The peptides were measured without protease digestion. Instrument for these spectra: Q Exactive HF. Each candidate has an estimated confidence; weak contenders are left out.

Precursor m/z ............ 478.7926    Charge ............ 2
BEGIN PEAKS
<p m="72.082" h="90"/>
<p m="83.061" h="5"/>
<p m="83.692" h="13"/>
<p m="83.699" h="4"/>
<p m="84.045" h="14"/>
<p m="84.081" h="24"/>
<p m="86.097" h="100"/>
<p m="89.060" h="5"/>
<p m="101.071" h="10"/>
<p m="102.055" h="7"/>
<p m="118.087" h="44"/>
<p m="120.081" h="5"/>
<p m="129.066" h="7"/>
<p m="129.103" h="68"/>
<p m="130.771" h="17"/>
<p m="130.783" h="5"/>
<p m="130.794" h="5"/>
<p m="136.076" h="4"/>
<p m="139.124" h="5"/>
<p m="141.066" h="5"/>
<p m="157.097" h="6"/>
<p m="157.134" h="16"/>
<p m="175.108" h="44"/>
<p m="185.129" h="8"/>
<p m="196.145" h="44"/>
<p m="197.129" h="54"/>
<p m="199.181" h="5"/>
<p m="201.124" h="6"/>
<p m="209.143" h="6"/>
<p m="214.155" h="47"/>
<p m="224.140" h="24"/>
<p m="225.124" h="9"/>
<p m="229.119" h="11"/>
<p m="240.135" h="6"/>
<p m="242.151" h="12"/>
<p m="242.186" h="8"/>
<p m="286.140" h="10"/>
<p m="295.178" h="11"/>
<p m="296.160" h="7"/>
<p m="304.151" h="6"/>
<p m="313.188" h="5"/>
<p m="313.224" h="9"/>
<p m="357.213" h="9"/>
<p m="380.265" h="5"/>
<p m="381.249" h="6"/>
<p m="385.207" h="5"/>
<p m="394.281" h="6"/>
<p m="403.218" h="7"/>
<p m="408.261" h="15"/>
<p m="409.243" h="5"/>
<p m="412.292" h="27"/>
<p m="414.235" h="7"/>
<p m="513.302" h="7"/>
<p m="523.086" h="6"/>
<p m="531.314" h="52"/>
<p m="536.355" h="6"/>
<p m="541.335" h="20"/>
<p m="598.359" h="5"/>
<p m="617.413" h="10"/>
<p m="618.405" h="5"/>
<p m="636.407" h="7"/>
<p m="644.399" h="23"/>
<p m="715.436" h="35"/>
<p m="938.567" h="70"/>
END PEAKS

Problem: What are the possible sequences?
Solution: QLALKVEGV
Confidence in the match: 0.99
Runners-up: -

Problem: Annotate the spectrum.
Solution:
  118.09 y1
  175.11 y2
  304.15 y3
  403.22 y4
  531.31 y5
  644.40 y6
  715.44 y7
  242.15 b2
  313.19 b3
  157.10 y2-H2O
  286.14 y3-H2O
  385.21 y4-H2O
  513.30 y5-H2O
  224.14 b2-H2O
  225.12 b2-NH3
  295.18 b3-H2O
  296.16 b3-NH3
  408.26 b4-H2O
  409.24 b4-NH3
  536.36 b5-H2O
  636.41 b6-NH3
  101.07 a1
  214.16 a2
  157.13 internal LA-CO
  185.13 internal LA
  201.12 internal VE-CO
  229.12 internal VE
  242.19 internal LK
  313.22 internal ALK
  357.21 internal KVE
  412.29 internal ALKV
  414.24 internal KVEG
  72.08 Imm-V
  84.05 Imm-E-H2O
  84.08 Imm-K-NH3
  86.10 Imm-L/I
  102.06 Imm-E

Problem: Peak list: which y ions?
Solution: y1, y2, y3, y4, y5, y6 and y7.

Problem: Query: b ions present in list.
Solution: b2 and b3.

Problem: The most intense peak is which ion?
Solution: The ion Imm-L/I gives the peak at m/z 86.097; it corresponds to the immonium ion of leucine or isoleucine.